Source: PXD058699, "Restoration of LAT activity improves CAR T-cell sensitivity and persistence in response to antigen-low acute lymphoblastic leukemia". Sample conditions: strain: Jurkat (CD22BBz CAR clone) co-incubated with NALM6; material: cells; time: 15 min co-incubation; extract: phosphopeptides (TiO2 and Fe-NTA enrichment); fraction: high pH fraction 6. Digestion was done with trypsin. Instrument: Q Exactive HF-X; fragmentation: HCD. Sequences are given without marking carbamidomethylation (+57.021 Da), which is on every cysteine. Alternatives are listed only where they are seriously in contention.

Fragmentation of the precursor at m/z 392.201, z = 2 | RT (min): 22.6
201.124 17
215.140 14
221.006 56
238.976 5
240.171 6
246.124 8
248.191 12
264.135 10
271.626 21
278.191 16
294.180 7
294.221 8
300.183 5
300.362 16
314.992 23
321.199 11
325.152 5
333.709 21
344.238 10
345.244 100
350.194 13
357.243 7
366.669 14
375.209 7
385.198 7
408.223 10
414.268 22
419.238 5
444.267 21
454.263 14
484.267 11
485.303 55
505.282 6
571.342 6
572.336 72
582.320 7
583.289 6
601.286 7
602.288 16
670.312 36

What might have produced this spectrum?
LSAS[Phospho]PPK[Label:2H(4)], confident

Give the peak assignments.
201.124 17 b2
215.140 14 ?
221.006 56 ?
238.976 5 ?
240.171 6 ?
246.124 8 ?
248.191 12 y2
264.135 10 ?
271.626 21 ?
278.191 16 ?
294.180 7 ?
294.221 8 ?
300.183 5 ?
300.362 16 ?
314.992 23 ?
321.199 11 ?
325.152 5 ?
333.709 21 ?
344.238 10 ?
345.244 100 y3
350.194 13 ?
357.243 7 ?
366.669 14 ?
375.209 7 ?
385.198 7 ?
408.223 10 ?
414.268 22 y4-H3PO4
419.238 5 ?
444.267 21 ?
454.263 14 ?
484.267 11 ?
485.303 55 y5-H3PO4
505.282 6 ?
571.342 6 ?
572.336 72 y6-H3PO4
582.320 7 ?
583.289 6 ?
601.286 7 ?
602.288 16 ?
670.312 36 y6

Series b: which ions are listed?
b2.

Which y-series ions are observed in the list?
y2, y3 and y6.

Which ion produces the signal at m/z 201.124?
At m/z 201.124: b2, corresponding to the first 2 residues (LS), charge 1+.